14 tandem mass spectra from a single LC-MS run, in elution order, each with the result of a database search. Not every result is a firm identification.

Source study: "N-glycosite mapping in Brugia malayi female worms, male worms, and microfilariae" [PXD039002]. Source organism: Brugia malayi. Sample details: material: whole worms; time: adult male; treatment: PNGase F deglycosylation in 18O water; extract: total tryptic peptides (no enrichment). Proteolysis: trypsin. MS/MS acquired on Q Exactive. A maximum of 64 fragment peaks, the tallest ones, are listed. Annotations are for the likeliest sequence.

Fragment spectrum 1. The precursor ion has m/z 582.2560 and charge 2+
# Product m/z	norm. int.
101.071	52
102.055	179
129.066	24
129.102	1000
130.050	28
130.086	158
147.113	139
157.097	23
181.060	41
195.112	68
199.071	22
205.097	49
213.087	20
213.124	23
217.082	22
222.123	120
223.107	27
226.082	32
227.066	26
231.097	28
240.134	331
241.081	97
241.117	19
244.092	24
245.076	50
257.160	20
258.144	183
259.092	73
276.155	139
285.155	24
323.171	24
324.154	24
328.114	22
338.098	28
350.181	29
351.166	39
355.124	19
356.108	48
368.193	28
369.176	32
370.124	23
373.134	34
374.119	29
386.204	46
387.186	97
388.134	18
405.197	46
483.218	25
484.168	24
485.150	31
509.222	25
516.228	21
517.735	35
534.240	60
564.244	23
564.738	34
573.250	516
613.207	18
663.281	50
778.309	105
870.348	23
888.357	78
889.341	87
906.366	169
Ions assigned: 147.113 y(1) +K | 276.155 y(2) +E | 405.197 y(3) +E | 534.240 y(4) +E | 663.281 y(5) +E | 778.309 y(6) +D | 906.366 y(7) +Q | 517.735 y(8)++ +K | 258.144 b(2) +EK | 386.204 b(3) +Q | 888.357 b(7) | 129.102 y(1)-H2O | 130.086 y(1)-NH3 | 387.186 y(3)-H2O | 516.228 y(4)-H2O | 889.341 y(7)-NH3 | 509.222 y(8)-NH3++ | 240.134 b(2)-H2O | 241.117 b(2)-NH3 | 368.193 b(3)-H2O | 369.176 b(3)-NH3 | 483.218 b(4)-H2O | 870.348 b(7)-H2O | 102.055 a(1) | 573.250 precursor-H2O++ | 217.082 int DE-CO | 227.066 int DE-H2O | 231.097 int EE-CO | 241.081 int EE-H2O | 244.092 int QD | 245.076 int DE | 257.160 int KQ | 259.092 int EE | 355.124 int QDE-H2O | 356.108 int DEE-H2O | 370.124 int EEE-H2O | 373.134 int QDE | 374.119 int DEE | 388.134 int EEE | 101.071 imm Q
Ranked matches:
  EKQDEEEEK - very strong
Residues the ladder does not order: none

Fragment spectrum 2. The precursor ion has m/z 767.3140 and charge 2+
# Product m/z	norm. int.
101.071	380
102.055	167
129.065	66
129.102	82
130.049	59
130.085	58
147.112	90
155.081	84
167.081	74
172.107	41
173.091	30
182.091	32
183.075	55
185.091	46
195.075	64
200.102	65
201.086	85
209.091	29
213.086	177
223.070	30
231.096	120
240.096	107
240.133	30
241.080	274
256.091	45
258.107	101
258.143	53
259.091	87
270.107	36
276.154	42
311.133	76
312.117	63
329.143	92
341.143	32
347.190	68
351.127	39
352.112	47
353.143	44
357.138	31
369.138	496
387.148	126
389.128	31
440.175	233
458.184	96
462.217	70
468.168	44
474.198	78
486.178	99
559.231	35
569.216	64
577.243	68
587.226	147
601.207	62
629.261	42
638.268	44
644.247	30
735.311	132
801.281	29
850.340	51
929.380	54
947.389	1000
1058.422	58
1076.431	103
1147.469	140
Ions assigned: 147.112 y(1) +K | 276.154 y(2) +E | 347.190 y(3) +A | 462.217 y(4) +D | 577.243 y(5) +D | 735.311 y(7) +GT | 850.340 y(8) +D | 947.389 y(9) +P | 474.198 y(9)++ | 1076.431 y(10) +E | 1147.469 y(11) +A | 638.268 y(12)++ +Q | 259.091 b(2) +EE | 387.148 b(3) +Q | 458.184 b(4) +A | 587.226 b(5) +E | 129.102 y(1)-H2O | 130.085 y(1)-NH3 | 258.143 y(2)-H2O | 559.231 y(5)-H2O | 929.380 y(9)-H2O | 1058.422 y(10)-H2O | 629.261 y(12)-H2O++ | 241.080 b(2)-H2O | 369.138 b(3)-H2O | 440.175 b(4)-H2O | 569.216 b(5)-H2O | 102.055 a(1) | 231.096 a(2) | 172.107 int QA-CO | 173.091 int AE-CO | 183.075 int AE-H2O | 185.091 int PD-CO | 200.102 int QA | 201.086 int AE | 213.086 int PD | 240.096 int EQ-H2O | 258.107 int EQ | 270.107 int PDG | 311.133 int EQA-H2O | 329.143 int EQA | 389.128 int DGTD | 486.178 int PDGTD | 601.207 int PDGTDD | 101.071 imm Q
Ranked matches:
  EEQAEPDGTDDAEK - very strong
Residues the ladder does not order: G8-T9

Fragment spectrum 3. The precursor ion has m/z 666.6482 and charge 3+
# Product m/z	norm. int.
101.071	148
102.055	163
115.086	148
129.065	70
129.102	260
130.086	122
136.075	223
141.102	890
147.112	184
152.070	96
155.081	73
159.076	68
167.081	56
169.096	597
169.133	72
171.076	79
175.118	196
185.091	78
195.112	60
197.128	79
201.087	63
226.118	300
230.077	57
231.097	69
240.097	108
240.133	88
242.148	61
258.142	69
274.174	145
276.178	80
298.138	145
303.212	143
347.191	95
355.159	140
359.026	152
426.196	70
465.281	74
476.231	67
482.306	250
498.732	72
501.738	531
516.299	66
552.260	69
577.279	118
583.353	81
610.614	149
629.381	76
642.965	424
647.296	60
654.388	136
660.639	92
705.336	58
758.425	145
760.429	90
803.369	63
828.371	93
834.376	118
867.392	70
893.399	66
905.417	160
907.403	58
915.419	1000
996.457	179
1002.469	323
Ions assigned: 147.112 y(1) +K | 347.191 y(3) +AE | 476.231 y(4) +E | 577.279 y(5) +T | 705.336 y(6) +Q | 834.376 y(7) +E | 905.417 y(8) +A | 1002.469 y(9) +P | 501.738 y(9)++ | 552.260 y(10)++ +T | 915.419 y(16)++ | 610.614 y(16)+++ | 642.965 y(17)+++ +P | 169.096 b(2) +AP | 996.457 b(9) | 498.732 b(9)++ | 647.296 b(12)++ +PAE | 129.102 y(1)-H2O | 130.086 y(1)-NH3 | 258.142 y(2)-H2O | 141.102 a(2) | 660.639 precursor-H2O+++ | 195.112 int PP | 201.087 int AE | 226.118 int PQ | 231.097 int ET | 298.138 int PAE | 355.159 int PQE | 426.196 int PAEQ | 101.071 imm Q | 102.055 imm E
Ranked matches:
  APPQEKDETPAEQTEAEK - very strong
Residues the ladder does not order: P3-E8, A16-E17

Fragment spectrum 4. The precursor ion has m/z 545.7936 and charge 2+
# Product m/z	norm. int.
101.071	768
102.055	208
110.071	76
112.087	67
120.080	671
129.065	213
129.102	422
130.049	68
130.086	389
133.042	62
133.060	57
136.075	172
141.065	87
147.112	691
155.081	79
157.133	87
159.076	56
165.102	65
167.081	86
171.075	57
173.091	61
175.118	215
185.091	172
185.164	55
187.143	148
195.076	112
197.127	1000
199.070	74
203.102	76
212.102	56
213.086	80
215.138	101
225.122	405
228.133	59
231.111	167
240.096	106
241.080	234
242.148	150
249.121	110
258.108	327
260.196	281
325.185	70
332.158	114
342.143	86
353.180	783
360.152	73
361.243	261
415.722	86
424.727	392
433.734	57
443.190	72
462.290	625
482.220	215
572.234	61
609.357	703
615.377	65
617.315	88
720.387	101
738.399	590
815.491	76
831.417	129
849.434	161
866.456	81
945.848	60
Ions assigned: 147.112 y(1) +K | 260.196 y(2) +L | 361.243 y(3) +T | 462.290 y(4) +T | 609.357 y(5) +F | 738.399 y(6) +E | 866.456 y(7) +Q | 433.734 y(7)++ | 225.122 b(2) +[Gln->pyro-Glu]-QL | 353.180 b(3) +Q | 482.220 b(4) +E | 129.102 y(1)-H2O | 130.086 y(1)-NH3 | 720.387 y(6)-H2O | 849.434 y(7)-NH3 | 424.727 y(7)-H2O++ | 197.127 a(2) | 325.185 a(3) | 185.091 int TT-H2O | 187.143 int TL-CO | 203.102 int TT | 215.138 int TL | 231.111 int FT-H2O | 240.096 int QE-H2O | 242.148 int LQ | 249.121 int FT | 258.108 int QE | 101.071 imm Q | 102.055 imm E | 120.080 imm F
Ranked matches:
  [Gln->pyro-Glu]-QLQEFTTLK - very strong
Residues the ladder does not order: Q1-L2

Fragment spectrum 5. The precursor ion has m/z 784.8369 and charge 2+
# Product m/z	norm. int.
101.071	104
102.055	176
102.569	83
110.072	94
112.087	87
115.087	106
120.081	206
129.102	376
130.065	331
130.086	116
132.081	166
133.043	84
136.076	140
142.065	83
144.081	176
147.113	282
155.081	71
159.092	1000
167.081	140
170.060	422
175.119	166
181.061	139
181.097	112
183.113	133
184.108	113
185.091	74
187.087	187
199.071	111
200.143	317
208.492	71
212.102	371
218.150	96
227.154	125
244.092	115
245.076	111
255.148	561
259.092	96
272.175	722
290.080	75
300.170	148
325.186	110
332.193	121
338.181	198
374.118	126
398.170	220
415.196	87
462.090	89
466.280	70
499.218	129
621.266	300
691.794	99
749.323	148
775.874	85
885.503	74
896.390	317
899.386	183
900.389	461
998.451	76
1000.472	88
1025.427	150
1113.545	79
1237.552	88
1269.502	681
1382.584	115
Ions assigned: 147.113 y(1) +K | 218.150 y(2) +A | 332.193 y(3) +N | 621.266 y(5) +C[Carbamidomethyl]E | 749.323 y(6) +Q | 896.390 y(7) +F | 1025.427 y(8) +E | 1269.502 y(10) +DE | 1382.584 y(11) +L | 691.794 y(11)++ | 300.170 b(2) +WL | 415.196 b(3) +D | 129.102 y(1)-H2O | 130.086 y(1)-NH3 | 272.175 a(2) | 374.118 int DEE | 101.071 imm Q | 102.055 imm E | 120.081 imm F | 133.043 imm C(cam) | 159.092 imm W
Ranked matches:
  WLDEEFQC[Carbamidomethyl]ENAK - very strong
Residues the ladder does not order: C8-E9

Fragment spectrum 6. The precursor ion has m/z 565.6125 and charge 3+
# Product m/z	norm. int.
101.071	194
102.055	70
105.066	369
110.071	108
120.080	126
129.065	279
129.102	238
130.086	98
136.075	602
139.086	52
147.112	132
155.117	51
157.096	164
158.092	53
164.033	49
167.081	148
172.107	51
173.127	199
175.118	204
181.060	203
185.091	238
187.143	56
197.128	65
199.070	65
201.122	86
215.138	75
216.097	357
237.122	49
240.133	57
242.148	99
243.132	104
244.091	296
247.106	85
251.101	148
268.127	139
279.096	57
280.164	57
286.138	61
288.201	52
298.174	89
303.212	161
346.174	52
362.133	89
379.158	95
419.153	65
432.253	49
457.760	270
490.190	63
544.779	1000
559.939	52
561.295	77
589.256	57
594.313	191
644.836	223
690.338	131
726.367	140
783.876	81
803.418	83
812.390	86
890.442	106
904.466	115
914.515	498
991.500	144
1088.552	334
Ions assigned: 175.118 y(1) +R | 303.212 y(2) +K | 432.253 y(3) +E | 561.295 y(4) +E | 690.338 y(5) +E | 803.418 y(6) +I | 904.466 y(7) +T | 991.500 y(8) +S | 1088.552 y(9) +P | 544.779 y(9)++ | 594.313 y(10)++ +V | 644.836 y(11)++ +T | 726.367 y(12)++ +Y | 783.876 y(13)++ +D | 812.390 y(14)++ +G | 129.065 b(2) +AG | 244.091 b(3) +D | 158.092 y(1)-NH3 | 490.190 b(5)-H2O | 589.256 b(6)-H2O | 101.071 a(2) | 216.097 a(3) | 157.096 int PS-CO | 167.081 int PS-H2O | 173.127 int TV-CO | 185.091 int PS | 187.143 int TI-CO | 197.128 int VP | 201.122 int TV | 215.138 int TI | 243.132 int IE | 251.101 int DY-CO | 268.127 int PST-H2O | 279.096 int DY | 280.164 int TVP-H2O | 286.138 int PST | 298.174 int TVP | 102.055 imm E | 136.075 imm Y
Ranked matches:
  AGDYTVPSTIEEEKR - very strong
Residues the ladder does not order: none

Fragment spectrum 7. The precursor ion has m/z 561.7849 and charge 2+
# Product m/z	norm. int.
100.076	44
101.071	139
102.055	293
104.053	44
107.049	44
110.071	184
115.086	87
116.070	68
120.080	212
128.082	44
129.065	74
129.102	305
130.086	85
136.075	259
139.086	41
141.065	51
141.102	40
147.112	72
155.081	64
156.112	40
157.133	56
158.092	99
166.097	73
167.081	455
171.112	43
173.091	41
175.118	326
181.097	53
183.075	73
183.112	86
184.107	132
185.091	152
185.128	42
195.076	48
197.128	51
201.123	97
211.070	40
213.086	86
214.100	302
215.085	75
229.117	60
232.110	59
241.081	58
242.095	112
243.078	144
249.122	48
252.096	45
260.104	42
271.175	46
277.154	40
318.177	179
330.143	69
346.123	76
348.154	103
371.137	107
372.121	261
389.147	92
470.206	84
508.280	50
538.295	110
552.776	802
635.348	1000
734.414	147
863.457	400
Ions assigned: 175.118 y(1) +R | 538.295 y(4) +SYL | 635.348 y(5) +P | 318.177 y(5)++ | 734.414 y(6) +V | 863.457 y(7) +E | 260.104 b(2) +QM | 389.147 b(3) +E | 158.092 y(1)-NH3 | 271.175 y(2)-NH3 | 242.095 b(2)-H2O | 243.078 b(2)-NH3 | 371.137 b(3)-H2O | 372.121 b(3)-NH3 | 470.206 b(4)-H2O | 101.071 a(1) | 232.110 a(2) | 552.776 precursor-H2O++ | 167.081 int PS-H2O | 185.091 int PS | 197.128 int VP | 201.123 int EV-CO | 229.117 int EV | 277.154 int YL | 330.143 int PSY-H2O | 348.154 int PSY | 102.055 imm E | 104.053 imm M | 136.075 imm Y
Ranked matches:
  QMEVPSYLR - very strong
Residues the ladder does not order: Q1-M2, S6-L8

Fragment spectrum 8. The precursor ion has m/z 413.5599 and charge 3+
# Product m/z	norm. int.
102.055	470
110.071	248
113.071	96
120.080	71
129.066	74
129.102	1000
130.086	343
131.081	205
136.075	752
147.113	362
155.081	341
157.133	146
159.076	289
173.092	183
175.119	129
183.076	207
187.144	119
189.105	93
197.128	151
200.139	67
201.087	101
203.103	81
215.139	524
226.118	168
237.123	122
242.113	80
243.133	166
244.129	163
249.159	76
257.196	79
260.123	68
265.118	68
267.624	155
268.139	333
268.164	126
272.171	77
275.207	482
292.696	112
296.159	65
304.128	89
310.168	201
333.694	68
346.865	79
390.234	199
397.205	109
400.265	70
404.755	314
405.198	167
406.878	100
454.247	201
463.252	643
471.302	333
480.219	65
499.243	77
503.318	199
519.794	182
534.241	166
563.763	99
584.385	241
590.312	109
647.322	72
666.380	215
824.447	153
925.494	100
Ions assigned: 147.113 y(1) +K | 275.207 y(2) +K | 390.234 y(3) +D | 503.318 y(4) +I | 666.380 y(5) +Y | 333.694 y(5)++ | 824.447 y(7) +GT | 925.494 y(8) +T | 463.252 y(8)++ | 519.794 y(9)++ +I | 346.865 y(9)+++ | 201.087 b(2) +EA | 129.102 y(1)-H2O | 130.086 y(1)-NH3 | 257.196 y(2)-H2O | 454.247 y(8)-H2O++ | 183.076 b(2)-H2O | 296.159 b(3)-H2O | 397.205 b(4)-H2O | 102.055 a(1) | 173.092 a(2) | 242.113 int TGT-H2O | 260.123 int TGT | 136.075 imm Y
Ranked matches:
  EAITGTYIDKK - very strong
Residues the ladder does not order: E1-A2, G5-T6

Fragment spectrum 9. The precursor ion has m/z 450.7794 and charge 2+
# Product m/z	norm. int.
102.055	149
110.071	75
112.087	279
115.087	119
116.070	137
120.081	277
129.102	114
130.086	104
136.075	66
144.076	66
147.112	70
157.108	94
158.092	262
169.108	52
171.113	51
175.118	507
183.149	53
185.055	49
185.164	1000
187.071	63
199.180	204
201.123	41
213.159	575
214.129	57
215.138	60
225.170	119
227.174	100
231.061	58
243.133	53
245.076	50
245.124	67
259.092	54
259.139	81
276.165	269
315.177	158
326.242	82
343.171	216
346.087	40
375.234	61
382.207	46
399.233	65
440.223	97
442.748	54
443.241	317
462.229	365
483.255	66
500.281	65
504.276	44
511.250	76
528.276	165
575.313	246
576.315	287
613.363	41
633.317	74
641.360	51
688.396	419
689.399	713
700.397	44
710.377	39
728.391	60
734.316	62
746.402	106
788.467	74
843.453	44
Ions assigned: 175.118 y(1) +R | 276.165 y(2) +T | 462.229 y(4) +GE | 575.313 y(5) +L | 688.396 y(6) +L | 213.159 b(2) +LV | 326.242 b(3) +L | 157.108 y(1)-H2O | 158.092 y(1)-NH3 | 259.139 y(2)-NH3 | 185.164 a(2) | 102.055 imm E | 112.087 imm R-NH3
Ranked matches:
  LVLLGETR - very strong
Residues the ladder does not order: L1-V2, G5-E6
Likely interfering peptide: RLEELSR, charge 2, m/z 451.76; its peaks: 375.234 y(3) | 399.233 b(3) | 504.276 y(4) | 528.276 b(4) | 633.317 y(5) | 641.360 b(5) | 728.391 b(6) | 746.402 y(6)

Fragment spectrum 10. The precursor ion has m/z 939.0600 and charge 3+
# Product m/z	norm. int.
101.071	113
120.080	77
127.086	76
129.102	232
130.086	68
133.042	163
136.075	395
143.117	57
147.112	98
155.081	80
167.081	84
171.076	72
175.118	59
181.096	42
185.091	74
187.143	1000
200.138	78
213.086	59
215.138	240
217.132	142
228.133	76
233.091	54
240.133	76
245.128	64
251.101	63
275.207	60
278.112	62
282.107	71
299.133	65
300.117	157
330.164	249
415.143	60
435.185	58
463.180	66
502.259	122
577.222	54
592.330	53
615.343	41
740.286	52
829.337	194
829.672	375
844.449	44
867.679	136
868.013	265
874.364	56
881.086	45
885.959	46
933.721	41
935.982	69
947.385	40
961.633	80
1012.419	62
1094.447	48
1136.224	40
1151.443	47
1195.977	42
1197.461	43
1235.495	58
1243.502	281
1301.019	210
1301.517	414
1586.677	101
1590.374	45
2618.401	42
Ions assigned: 147.112 y(1) +K | 275.207 y(2) +K | 592.330 y(5) +STE | 1586.677 y(13) | 1012.419 y(16)++ +NYC[Carbamidomethyl] | 1243.502 y(20)++ | 829.337 y(20)+++ | 1301.019 y(21)++ +D | 867.679 y(21)+++ | 215.138 b(2) +TL | 330.164 b(3) +D | 129.102 y(1)-H2O | 130.086 y(1)-NH3 | 187.143 a(2) | 282.107 int DPS-H2O | 300.117 int DPS | 415.143 int DPSD | 463.180 int PSDY | 577.222 int PSDYN | 740.286 int PSDYNY | 101.071 imm Q | 120.080 imm F | 133.042 imm C(cam) | 136.075 imm Y | 829.672 y(20)+++ isotope | 868.013 y(21)+++ isotope | 1301.517 y(21)++ isotope
Ranked matches:
  TLDPSDYNYC[Carbamidomethyl]PFYNQDDDSTEKK - strong
Residues the ladder does not order: T1-L2, P4-Y7, N8-C10, P11-D18, S19-E21

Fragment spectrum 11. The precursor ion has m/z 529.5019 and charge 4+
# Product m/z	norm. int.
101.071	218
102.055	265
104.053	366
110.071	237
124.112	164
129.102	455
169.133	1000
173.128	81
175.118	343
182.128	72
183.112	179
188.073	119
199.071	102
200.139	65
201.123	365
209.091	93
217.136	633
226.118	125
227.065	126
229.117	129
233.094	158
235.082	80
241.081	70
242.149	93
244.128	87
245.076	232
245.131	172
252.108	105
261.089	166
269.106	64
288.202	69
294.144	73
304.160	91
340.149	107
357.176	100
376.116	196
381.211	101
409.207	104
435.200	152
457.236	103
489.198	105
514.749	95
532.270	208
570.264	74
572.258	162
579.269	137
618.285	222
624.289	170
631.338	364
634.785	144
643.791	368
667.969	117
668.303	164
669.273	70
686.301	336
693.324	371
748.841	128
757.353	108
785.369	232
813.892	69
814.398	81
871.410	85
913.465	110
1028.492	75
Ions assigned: 175.118 y(1) +R | 304.160 y(2) +E | 435.200 y(3) +M | 572.258 y(4) +H | 686.301 y(5) +N | 785.369 y(6) +V | 913.465 y(7) +K | 457.236 y(7)++ | 1028.492 y(8) +D | 514.749 y(8)++ | 579.269 y(9)++ +E | 643.791 y(10)++ +E | 693.324 y(11)++ +V | 757.353 y(12)++ +Q | 813.892 y(13)++ +L | 871.410 y(14)++ +D | 624.289 y(15)+++ +E | 667.969 y(16)+++ +M | 245.131 b(2) +LM | 489.198 b(4) +ED | 669.273 y(5)-NH3 | 570.264 y(9)-H2O++ | 634.785 y(10)-H2O++ | 748.841 y(12)-NH3++ | 217.136 a(2) | 201.123 int DL-CO | 227.065 int ED-H2O | 229.117 int DL | 233.094 int ME-CO | 242.149 int LQ | 244.128 int DK | 245.076 int ED | 252.108 int NH | 261.089 int ME | 269.106 int HM | 357.176 int DLQ | 376.116 int MED | 101.071 imm Q | 102.055 imm E | 104.053 imm M | 110.071 imm H | 668.303 y(16)+++ isotope | 814.398 y(13)++ isotope
Ranked matches:
  LMEDLQVEEDKVNHMER - very strong
Residues the ladder does not order: none

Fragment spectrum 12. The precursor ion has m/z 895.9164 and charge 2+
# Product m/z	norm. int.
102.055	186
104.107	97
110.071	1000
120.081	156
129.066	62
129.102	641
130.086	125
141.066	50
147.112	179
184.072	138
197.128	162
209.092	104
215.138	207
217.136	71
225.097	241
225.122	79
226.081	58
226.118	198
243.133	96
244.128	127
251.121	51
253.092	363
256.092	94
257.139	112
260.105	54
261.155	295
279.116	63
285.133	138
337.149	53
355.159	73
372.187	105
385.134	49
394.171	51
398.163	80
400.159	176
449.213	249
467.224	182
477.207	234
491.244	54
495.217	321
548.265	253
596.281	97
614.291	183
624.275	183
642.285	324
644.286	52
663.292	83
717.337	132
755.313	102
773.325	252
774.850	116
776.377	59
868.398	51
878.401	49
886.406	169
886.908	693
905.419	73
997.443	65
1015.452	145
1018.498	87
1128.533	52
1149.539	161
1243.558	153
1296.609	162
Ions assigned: 147.112 y(1) +K | 261.155 y(2) +N | 491.244 y(4) +TE | 548.265 y(5) +G | 663.292 y(6) +D | 776.377 y(7) +L | 905.419 y(8) +E | 1018.498 y(9) +L | 1149.539 y(10) +M | 1296.609 y(11) +F | 717.337 y(12)++ +H | 774.850 y(13)++ +D | 243.133 b(2) +EI | 495.217 b(4) +DH | 642.285 b(5) +F | 773.325 b(6) +M | 886.406 b(7) +L | 1015.452 b(8) +E | 1128.533 b(9) +L | 1243.558 b(10) +D | 129.102 y(1)-H2O | 130.086 y(1)-NH3 | 244.128 y(2)-NH3 | 372.187 y(3)-H2O | 225.122 b(2)-H2O | 477.207 b(4)-H2O | 624.275 b(5)-H2O | 755.313 b(6)-H2O | 868.398 b(7)-H2O | 997.443 b(8)-H2O | 102.055 a(1) | 215.138 a(2) | 467.224 a(4) | 614.291 a(5) | 886.908 precursor-H2O++ | 225.097 int DH-CO | 251.121 int FM-CO | 253.092 int DH | 257.139 int HF-CO | 279.116 int FM | 285.133 int HF | 400.159 int DHF | 110.071 imm H | 120.081 imm F
Ranked matches:
  EIDHFMLELDGTENK - very strong
Residues the ladder does not order: E1-I2, T12-E13

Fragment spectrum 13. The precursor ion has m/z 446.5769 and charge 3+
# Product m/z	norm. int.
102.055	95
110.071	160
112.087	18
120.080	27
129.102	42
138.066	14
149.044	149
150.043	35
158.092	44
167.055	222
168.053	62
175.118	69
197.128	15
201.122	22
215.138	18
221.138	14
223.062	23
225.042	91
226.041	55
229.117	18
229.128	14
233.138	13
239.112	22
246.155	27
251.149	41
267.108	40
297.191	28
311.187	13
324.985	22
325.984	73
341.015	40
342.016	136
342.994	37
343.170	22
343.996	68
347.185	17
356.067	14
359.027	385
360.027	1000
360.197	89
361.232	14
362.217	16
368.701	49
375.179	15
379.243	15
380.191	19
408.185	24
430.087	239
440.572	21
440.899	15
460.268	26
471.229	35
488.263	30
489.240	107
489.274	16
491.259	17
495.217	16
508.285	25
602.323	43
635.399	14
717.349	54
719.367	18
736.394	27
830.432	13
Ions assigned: 175.118 y(1) +R | 246.155 y(2) +A | 360.197 y(3) +N | 489.240 y(4) +E | 602.323 y(5) +L | 717.349 y(6) +D | 830.432 y(7) +L | 379.243 b(3) +KLH | 508.285 b(4) +E | 311.187 b(5)++ +L | 736.394 b(6) +D | 368.701 b(6)++ | 158.092 y(1)-NH3 | 229.128 y(2)-NH3 | 343.170 y(3)-NH3 | 471.229 y(4)-H2O | 361.232 b(3)-H2O | 362.217 b(3)-NH3 | 491.259 b(4)-NH3 | 719.367 b(6)-NH3 | 440.572 precursor-H2O+++ | 440.899 precursor-NH3+++ | 380.191 int LHE | 495.217 int HELD | 102.055 imm E | 110.071 imm H | 112.087 imm R-NH3
Ranked matches:
  KLHELDLENAR - very strong
Residues the ladder does not order: K1-H3

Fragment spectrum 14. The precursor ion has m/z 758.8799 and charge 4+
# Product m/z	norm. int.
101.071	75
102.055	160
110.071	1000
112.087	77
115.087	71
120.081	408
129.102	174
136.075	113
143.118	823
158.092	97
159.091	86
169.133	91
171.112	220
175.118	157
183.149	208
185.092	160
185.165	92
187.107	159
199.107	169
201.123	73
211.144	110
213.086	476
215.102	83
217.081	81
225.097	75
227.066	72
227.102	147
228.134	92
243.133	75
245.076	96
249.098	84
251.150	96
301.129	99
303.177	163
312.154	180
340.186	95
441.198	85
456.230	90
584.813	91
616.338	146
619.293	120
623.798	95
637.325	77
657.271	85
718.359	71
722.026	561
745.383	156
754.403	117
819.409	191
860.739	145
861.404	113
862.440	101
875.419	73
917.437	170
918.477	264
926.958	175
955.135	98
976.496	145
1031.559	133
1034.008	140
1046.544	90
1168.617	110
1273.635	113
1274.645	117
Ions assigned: 175.118 y(1) +R | 303.177 y(2) +Q | 616.338 y(5) +AIE | 745.383 y(6) +E | 1046.544 y(9) +STI | 171.112 b(2) +GI | 158.092 y(1)-NH3 | 143.118 a(2) | 101.071 imm Q | 102.055 imm E | 110.071 imm H | 112.087 imm R-NH3 | 159.091 imm W
Ranked matches:
  GIIGIEDEDNWHGKPVPESTIEAIEQR - weak